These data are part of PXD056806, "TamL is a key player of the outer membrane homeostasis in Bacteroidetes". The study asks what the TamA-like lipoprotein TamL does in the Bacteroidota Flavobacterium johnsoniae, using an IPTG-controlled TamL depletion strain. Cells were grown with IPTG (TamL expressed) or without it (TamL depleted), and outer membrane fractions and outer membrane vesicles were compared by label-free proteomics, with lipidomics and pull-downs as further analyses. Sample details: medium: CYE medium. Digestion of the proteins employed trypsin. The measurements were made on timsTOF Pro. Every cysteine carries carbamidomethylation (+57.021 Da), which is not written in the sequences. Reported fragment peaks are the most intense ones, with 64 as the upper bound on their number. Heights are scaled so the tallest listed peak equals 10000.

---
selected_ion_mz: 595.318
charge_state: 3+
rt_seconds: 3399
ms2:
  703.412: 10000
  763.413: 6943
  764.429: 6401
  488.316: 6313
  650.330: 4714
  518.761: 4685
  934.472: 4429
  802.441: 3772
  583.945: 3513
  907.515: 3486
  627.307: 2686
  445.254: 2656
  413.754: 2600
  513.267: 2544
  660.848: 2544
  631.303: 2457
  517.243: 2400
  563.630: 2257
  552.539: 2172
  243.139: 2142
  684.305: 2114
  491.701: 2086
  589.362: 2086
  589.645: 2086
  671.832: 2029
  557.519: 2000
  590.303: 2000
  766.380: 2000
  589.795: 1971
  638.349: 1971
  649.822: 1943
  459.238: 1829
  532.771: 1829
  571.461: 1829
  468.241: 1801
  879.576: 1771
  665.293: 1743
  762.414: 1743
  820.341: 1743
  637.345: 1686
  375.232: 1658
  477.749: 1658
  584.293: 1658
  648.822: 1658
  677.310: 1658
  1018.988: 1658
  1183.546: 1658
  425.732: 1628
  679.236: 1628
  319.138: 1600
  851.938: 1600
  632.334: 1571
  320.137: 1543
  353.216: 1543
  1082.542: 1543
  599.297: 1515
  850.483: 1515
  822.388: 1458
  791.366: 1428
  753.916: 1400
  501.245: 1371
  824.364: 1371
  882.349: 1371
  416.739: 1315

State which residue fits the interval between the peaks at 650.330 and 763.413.
gap=113.083; residue=leucine or isoleucine (L/I); residue mass=113.084

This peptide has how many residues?
Number of residues: 17.

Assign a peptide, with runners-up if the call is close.
VIEHGGGINGFNTIISR
Match confidence: 99%
Also possible: none close

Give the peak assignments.
375.232 -> y(3); 416.739 -> y(7)-H2O²⁺; 445.254 -> y(8)-H2O²⁺; 488.316 -> y(4); 532.771 -> b(11)-NH3²⁺; 589.362 -> y(5); 589.645 -> precursor-NH3³⁺; 648.822 -> b(13)²⁺; 650.330 -> b(7); 703.412 -> y(6); 763.413 -> b(8); 850.483 -> y(7); 907.515 -> y(8); 934.472 -> b(10)

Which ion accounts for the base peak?
m/z 703.412 is due to y(6), that is, the last 6 residues (NTIISR), charge 1+.

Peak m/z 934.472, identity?
m/z 934.472 is labelled b(10), which refers to the first 10 residues (VIEHGGGING), charge 1+.

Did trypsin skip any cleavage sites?
Zero missed sites.

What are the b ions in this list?
b7, b8, b10 and b13.